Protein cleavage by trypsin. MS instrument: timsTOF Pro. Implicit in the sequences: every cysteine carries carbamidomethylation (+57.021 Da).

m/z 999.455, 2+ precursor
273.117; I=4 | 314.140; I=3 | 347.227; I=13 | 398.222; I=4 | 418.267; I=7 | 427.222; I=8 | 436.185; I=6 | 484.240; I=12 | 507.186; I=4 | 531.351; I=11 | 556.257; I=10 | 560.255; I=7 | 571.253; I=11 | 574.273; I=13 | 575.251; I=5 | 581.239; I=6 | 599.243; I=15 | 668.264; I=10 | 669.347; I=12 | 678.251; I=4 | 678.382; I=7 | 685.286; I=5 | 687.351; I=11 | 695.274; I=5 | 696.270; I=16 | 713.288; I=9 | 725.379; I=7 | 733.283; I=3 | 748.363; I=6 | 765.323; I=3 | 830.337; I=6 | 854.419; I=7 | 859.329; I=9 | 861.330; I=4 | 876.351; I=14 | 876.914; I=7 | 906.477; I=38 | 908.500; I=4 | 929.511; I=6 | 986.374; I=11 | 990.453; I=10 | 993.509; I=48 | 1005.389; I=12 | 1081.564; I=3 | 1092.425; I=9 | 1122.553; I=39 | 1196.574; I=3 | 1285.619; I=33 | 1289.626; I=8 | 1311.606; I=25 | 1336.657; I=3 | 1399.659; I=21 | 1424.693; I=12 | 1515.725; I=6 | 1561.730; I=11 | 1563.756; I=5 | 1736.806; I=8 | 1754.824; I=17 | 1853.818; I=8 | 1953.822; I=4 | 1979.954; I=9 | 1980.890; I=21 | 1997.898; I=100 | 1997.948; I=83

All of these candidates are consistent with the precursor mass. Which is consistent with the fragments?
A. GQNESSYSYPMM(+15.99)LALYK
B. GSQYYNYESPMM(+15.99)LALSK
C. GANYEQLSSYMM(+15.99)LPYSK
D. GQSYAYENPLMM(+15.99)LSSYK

B.

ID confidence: 0.95
Peak annotations: [(273.117, "b3"), (347.227, "y3"), (418.267, "y4"), (436.185, "b4"), (531.351, "y5"), (560.255, "int. PMM(+15.99)LA"), (571.253, "a5"), (581.239, "b5-18"), (599.243, "b5"), (678.382, "y6"), (695.274, "b6-18"), (696.270, "b6-17"), (713.288, "b6"), (859.329, "b7-17"), (876.351, "b7"), (906.477, "y8"), (929.511, "y9-64"), (990.453, "precursor-18^2"), (993.509, "y9"), (1005.389, "b8"), (1092.425, "b9"), (1122.553, "y10"), (1285.619, "y11"), (1399.659, "y12"), (1853.818, "y15"), (1997.898, "precursor")]